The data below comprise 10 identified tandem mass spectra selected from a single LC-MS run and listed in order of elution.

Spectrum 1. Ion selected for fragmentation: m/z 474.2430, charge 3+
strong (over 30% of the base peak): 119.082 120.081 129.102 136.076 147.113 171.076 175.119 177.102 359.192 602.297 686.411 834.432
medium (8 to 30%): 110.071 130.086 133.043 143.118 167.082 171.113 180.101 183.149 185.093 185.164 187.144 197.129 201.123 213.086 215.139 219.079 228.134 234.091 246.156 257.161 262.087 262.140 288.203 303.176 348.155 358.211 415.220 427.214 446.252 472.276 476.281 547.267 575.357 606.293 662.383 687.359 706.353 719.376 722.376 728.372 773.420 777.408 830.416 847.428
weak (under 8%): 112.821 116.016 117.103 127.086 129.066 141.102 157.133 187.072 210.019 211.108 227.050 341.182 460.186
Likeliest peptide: KVVC[Carbamidomethyl]DPSYLPDK (secure)
Modified residues: carbamidomethylation on C4; Precursor error: +0.3 ppm; Bond coverage: 6 of 11; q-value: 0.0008
Labelled peaks: {"y1": 147.113, "y2": 262.140, "y3": 359.192, "y3^2": 180.101, "y4": 472.276, "y6": 722.376, "b5": 602.297, "y1-18": 129.102, "y1-17": 130.086, "y3-18": 341.182, "internal PSY": 348.155, "C(cam) immonium": 133.043, "Y immonium": 136.076}

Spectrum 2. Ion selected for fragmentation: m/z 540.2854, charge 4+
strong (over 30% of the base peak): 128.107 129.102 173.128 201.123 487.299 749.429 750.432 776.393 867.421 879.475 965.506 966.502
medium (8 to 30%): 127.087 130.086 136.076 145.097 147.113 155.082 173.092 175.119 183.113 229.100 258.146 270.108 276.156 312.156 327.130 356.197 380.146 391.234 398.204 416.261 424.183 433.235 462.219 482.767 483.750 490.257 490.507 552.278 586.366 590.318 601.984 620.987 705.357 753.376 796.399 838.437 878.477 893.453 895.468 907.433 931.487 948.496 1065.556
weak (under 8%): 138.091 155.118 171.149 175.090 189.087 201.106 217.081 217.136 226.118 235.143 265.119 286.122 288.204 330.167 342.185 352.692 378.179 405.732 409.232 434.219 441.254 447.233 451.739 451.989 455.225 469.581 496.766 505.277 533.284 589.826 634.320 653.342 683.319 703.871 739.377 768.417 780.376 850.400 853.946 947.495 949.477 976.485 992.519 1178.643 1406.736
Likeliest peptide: VTPGPGDKPMIVVNYKGEEK (secure)
Modified residues: none; Precursor error: -0.7 ppm; Bond coverage: 14 of 19; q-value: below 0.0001
Labelled peaks: {"y1": 147.113, "y2": 276.156, "y4": 462.219, "y5": 590.318, "y6": 753.376, "y7": 867.421, "y7^2": 434.219, "y8": 966.502, "y8^2": 483.750, "y9": 1065.556, "y9^2": 533.284, "y10": 1178.643, "y10^2": 589.826, "y12": 1406.736, "y12^2": 703.871, "y12^3": 469.581, "y15^2": 853.946, "y16^3": 601.984, "y17^3": 620.987, "y18^3": 653.342, "y18^4": 490.257, "b2": 201.123, "y1-18": 129.102, "y1-17": 130.086, "y2-18": 258.146, "y7-17": 850.400, "y8-17": 949.477, "y16-18^2": 893.453, "b2-18": 183.113, "b15-17^2": 776.393, "a2": 173.128, "internal PG-28": 127.087, "internal PG": 155.082, "internal PM-28": 201.106, "internal PM": 229.100, "internal PGD": 270.108, "internal GPGD": 327.130, "internal PMI": 342.185, "internal PGDK": 398.204, "internal PGPGD": 424.183, "internal PMIV": 441.254, "internal VNYK": 505.277, "internal PGPGDK": 552.278, "Y immonium": 136.076, "y18^4 13C": 490.507}

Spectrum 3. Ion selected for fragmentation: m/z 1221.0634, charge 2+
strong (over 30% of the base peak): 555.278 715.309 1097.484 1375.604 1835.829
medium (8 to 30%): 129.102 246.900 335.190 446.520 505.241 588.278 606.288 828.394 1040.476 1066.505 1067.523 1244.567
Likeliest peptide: KFGGDTPYSIMFGPDIC[Carbamidomethyl]GYSTK (probable)
Modified residues: carbamidomethylation on C17; Precursor error: +1.8 ppm; Bond coverage: 10 of 21; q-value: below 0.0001
Labelled peaks: {"y3": 335.190, "y5": 555.278, "y6": 715.309, "y7": 828.394, "y9": 1040.476, "y10": 1097.484, "y11": 1244.567, "y12": 1375.604, "y16": 1835.829, "b5": 505.241, "b6": 606.288, "b10": 1066.505, "y1-18": 129.102, "b6-18": 588.278}

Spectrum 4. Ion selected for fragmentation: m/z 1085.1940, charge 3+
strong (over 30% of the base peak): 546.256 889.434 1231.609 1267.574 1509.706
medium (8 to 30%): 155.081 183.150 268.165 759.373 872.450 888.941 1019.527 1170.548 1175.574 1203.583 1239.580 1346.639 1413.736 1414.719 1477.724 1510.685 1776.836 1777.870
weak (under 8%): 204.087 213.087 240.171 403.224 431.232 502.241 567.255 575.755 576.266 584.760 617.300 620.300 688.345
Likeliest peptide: QLRPYM[Oxidation]ESM[Oxidation]VPLPGIYDPDFIAANQEAR (probable)
Modified residues: oxidation on M6 and oxidation on M9; Precursor error: +0.6 ppm; Bond coverage: 11 of 27; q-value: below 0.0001
Labelled peaks: {"y5": 617.300, "y6": 688.345, "y7": 759.373, "y8": 872.450, "y9": 1019.527, "y11": 1231.609, "y12": 1346.639, "y13": 1509.706, "y16": 1776.836, "y16^2": 888.941, "b9^2": 584.760, "b10": 1267.574, "b12": 1477.724, "b8-18^2": 502.241, "b9-18^2": 575.755, "b10-64": 1203.583, "b21-17^2": 1239.580, "internal PG": 155.081, "internal DP": 213.087, "internal LPG": 268.165, "internal PGIY": 431.232, "internal PGIYD": 546.256}

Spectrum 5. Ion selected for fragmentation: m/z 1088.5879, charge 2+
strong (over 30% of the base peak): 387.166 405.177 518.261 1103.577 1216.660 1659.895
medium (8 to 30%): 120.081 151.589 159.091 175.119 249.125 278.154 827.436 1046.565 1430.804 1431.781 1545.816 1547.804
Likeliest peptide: EFQIIDTLIGPSLKDEVMK (probable)
Modified residues: none; Precursor error: +5.3 ppm; Bond coverage: 8 of 18; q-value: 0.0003
Labelled peaks: {"y2": 278.154, "y9": 1046.565, "y10": 1103.577, "y11": 1216.660, "y13": 1430.804, "y14": 1545.816, "b3": 405.177, "b4": 518.261, "b3-18": 387.166, "b15-17^2": 827.436, "a2": 249.125, "F immonium": 120.081}

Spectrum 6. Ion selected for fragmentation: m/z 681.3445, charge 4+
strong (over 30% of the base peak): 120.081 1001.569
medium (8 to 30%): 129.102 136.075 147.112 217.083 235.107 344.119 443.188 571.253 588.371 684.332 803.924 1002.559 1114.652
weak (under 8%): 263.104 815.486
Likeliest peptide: NNDVQLADFVESEFLGEQVEAIKK (probable)
Modified residues: none; Precursor error: -0.3 ppm; Bond coverage: 10 of 23; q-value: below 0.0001
Labelled peaks: {"y1": 147.112, "y5": 588.371, "y7": 815.486, "y9": 1001.569, "y10": 1114.652, "y14^2": 803.924, "b3": 344.119, "b4": 443.188, "b5": 571.253, "b6": 684.332, "y1-18": 129.102, "internal ES": 217.083, "internal DF-28": 235.107, "internal DF": 263.104, "F immonium": 120.081}

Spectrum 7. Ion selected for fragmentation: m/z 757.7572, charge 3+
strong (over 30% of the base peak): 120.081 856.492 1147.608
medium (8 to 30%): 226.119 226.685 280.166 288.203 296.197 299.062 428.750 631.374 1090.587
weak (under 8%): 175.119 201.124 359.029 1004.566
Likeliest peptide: LSLPSLPTTTIGSFPQTLELR (probable)
Modified residues: none; Precursor error: -1.1 ppm; Bond coverage: 7 of 20; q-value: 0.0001
Labelled peaks: {"y1": 175.119, "y2": 288.203, "y5": 631.374, "y7": 856.492, "y7^2": 428.750, "y9": 1090.587, "y10": 1147.608, "b2": 201.124, "b3-18": 296.197, "internal PQ": 226.119, "F immonium": 120.081}

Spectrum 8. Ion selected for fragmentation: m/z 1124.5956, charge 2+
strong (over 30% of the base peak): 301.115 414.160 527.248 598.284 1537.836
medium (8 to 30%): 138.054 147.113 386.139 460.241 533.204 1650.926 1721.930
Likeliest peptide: [Acetyl]-AANDLALDLEELQQLHTIAK (probable)
Modified residues: acetylation on the N-terminus; Precursor error: +0.9 ppm; Bond coverage: 5 of 19; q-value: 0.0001
Labelled peaks: {"y1": 147.113, "y13": 1537.836, "y14": 1650.926, "y15": 1721.930, "b4": 414.160, "b5": 527.248, "b6": 598.284, "internal AND": 301.115}

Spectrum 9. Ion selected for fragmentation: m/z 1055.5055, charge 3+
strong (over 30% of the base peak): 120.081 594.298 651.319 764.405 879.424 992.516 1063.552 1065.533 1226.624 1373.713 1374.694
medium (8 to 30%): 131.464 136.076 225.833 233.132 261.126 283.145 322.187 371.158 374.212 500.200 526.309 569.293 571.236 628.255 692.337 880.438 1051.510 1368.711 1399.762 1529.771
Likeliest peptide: M[Oxidation]LISYVDNLPTGDEAGVFYALDLGGTNFR (probable)
Modified residues: oxidation on M1; Precursor error: -7.1 ppm; Bond coverage: 12 of 28; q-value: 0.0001
Labelled peaks: {"y2": 322.187, "y5": 594.298, "y6": 651.319, "y7": 764.405, "y8": 879.424, "y9": 992.516, "y10": 1063.552, "y11": 1226.624, "y14": 1529.771, "b2": 261.126, "b3": 374.212, "b9": 1065.533, "a2": 233.132, "internal PTGD": 371.158, "internal PTGDE": 500.200, "internal PTGDEA": 571.236, "F immonium": 120.081, "Y immonium": 136.076}

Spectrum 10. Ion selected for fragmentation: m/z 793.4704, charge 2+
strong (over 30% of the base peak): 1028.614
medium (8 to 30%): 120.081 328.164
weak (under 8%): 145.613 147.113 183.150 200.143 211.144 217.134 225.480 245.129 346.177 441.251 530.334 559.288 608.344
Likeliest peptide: LPFTVPPLIFNSLK (probable)
Modified residues: none; Precursor error: -1.1 ppm; Bond coverage: 4 of 13; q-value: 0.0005
Labelled peaks: {"y1": 147.113, "y5": 608.344, "y9": 1028.614, "b2": 211.144, "b4-18": 441.251, "a2": 183.150, "internal PF-28": 217.134, "internal PF": 245.129, "internal PFT-18": 328.164, "internal PFT": 346.177, "F immonium": 120.081}

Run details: Organism of origin: Solanum lycopersicum. Conditions of this sample: strain: Micro-Tom; material: stamens from 10 mm floral buds. The digesting enzyme was trypsin. Measurements were performed with Q Exactive as the instrument.